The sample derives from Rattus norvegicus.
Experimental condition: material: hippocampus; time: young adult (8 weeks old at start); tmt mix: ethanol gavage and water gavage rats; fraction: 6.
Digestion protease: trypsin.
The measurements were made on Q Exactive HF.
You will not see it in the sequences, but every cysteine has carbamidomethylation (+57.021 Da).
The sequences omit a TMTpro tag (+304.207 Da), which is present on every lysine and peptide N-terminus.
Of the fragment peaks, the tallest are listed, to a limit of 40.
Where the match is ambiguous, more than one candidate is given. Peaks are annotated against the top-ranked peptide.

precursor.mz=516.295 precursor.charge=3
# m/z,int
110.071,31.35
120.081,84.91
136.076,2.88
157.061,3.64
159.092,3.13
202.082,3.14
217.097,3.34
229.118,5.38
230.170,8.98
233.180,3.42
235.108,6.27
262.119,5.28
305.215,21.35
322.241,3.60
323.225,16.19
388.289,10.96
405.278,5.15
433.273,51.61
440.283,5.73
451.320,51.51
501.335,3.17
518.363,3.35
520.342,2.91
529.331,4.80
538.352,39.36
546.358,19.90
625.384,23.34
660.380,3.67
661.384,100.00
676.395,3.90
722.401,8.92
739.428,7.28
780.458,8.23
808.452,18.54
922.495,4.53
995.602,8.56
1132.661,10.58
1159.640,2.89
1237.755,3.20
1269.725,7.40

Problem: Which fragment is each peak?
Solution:
451.32 → y1+ +K
538.35 → y2+ +S
625.38 → y3+ +S
739.43 → y4+ +N
433.27 → b1+ +Q
546.36 → b2+ +L
661.38 → b3+ +D
808.45 → b4+ +F
922.50 → b5+ +N
520.34 → y2-H2O+
722.40 → y4-NH3+
529.33 → b2-NH3+
405.28 → a1+
518.36 → a2+
780.46 → a4+
202.08 → internal NS
229.12 → internal LD
262.12 → internal FN
120.08 → imm F
305.22 → cleaved tag

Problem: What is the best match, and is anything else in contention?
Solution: QLDFNSSK (confident, 99%)